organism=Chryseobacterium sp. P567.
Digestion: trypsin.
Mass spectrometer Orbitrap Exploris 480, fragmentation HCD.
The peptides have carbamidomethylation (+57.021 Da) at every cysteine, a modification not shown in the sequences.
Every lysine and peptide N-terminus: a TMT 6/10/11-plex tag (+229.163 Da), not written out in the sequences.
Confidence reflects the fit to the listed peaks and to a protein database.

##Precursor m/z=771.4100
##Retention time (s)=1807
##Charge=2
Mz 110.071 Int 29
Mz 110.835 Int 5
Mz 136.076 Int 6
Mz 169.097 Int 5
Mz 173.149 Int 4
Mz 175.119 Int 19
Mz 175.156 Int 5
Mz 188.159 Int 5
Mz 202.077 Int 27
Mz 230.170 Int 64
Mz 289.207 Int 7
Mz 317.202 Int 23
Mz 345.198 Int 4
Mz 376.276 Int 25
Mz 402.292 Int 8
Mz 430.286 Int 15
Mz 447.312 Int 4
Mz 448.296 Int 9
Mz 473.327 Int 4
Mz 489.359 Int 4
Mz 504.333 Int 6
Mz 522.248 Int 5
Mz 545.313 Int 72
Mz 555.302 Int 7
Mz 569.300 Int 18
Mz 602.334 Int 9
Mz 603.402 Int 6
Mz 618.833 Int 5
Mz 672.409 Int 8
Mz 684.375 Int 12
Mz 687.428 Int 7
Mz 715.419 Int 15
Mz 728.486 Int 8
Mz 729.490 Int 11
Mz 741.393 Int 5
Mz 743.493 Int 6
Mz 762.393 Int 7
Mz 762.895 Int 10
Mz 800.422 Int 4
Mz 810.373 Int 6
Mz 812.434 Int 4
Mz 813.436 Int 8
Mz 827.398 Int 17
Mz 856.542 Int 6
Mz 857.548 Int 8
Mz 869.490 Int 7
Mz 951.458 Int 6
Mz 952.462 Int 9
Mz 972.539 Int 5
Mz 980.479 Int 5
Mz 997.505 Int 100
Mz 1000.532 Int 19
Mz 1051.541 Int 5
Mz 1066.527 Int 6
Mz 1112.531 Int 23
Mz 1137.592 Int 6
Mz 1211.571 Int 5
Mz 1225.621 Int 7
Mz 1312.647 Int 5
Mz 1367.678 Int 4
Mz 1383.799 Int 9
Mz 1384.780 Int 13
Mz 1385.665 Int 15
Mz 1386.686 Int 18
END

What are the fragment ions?
ion	m/z
y1 +R	175.119
y7	827.398
y9 +GL	997.505
y10 +N(deam)	1112.531
y11 +L	1225.621
b1 +S	317.202
b2 +L	430.286
b3 +N(deam)	545.313
b4 +G	602.334
b5 +L	715.419
b7 +PG	869.490
b8 +M	1000.532
b9 +H	1137.592
b9^2+	569.300
b10^2+ +V	618.833
y7-NH3	810.373
y9-NH3	980.479
a1	289.207
a2	402.292
a8	972.539
p-NH3^2+	762.895
int. PGMHV	522.248
Imm-H	110.071
intact tag	230.170

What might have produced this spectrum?
SLN(deam)GLPGMHVMR
Posterior probability: 99%
Close rivals: -

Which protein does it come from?
Efflux RND transporter permease subunit (EG352_11165, A0AAD1DVC4, Chryseobacterium indologenes), residues 72 to 83; the same sequence is also encoded elsewhere (other genes: 1).

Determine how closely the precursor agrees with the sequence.
By calculation the m/z is 771.4101, which means an error of -0.2 ppm.